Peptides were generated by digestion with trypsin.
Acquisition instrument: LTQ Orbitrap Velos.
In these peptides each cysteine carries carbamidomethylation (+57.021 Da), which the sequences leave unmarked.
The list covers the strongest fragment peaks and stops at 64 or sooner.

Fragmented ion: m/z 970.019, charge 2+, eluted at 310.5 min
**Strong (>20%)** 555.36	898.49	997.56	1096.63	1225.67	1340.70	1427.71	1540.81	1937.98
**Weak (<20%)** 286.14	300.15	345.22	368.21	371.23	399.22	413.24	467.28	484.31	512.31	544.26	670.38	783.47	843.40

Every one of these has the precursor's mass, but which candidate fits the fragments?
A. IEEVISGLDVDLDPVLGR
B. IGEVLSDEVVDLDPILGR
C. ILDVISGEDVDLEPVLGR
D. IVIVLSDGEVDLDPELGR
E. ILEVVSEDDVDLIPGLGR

B, peptide IGEVLSDEVVDLDPILGR.

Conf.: 0.99
Assigned peaks: 345.22 = y3, 555.36 = y5, 670.38 = y6, 783.47 = y7, 898.49 = y8, 997.56 = y9, 1096.63 = y10, 1225.67 = y11, 1340.70 = y12, 1540.81 = y14, 300.15 = b3, 399.22 = b4, 512.31 = b5, 843.40 = b8, 371.23 = a4, 484.31 = a5, 286.14 = int. GEV